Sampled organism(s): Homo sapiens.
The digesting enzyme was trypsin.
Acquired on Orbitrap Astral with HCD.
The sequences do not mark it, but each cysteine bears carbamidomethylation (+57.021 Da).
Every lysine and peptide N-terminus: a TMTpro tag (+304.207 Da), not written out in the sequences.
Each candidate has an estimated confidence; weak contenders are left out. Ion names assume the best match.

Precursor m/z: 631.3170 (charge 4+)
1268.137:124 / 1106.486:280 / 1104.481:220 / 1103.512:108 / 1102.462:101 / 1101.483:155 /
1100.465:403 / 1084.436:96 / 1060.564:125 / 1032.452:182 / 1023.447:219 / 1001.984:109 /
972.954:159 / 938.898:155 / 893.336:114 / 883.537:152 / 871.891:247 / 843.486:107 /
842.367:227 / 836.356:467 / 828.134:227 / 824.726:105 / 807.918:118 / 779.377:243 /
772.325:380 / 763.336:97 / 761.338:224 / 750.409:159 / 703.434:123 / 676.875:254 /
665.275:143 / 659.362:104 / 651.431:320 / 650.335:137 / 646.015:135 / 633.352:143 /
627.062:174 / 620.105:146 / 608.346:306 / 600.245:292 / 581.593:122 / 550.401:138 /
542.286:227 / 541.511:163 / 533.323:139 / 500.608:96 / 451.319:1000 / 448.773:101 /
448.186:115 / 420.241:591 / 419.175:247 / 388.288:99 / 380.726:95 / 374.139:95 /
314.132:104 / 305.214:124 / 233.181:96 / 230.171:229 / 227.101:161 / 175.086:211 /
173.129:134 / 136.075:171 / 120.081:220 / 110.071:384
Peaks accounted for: 451.32 [y_1+] | 420.24 [b_1+] | 836.36 [b_11++] | 110.07 [H immonium] | 772.33 [b_10++] | 651.43 [y_3+] | 608.35 [y_8++] | 676.88 [y_9++] | 779.38 [b_4+] | 120.08 [F immonium] | 1023.45 [b_6+] | 627.06 [parent-NH3++++] | 750.41 [y_10++] | 650.34 [b_3+] | 305.21 [intact tag] | 807.92 [y_11++] | 500.61 [y_10+++]
Plausible peptides:
1. DTEEEDFHVDQVTTVK with a sodium ion in place of a proton (+21.982 Da); the site is not settled | 0.90
Taxon: Homo sapiens
Measured neutral mass: 2521.239 Da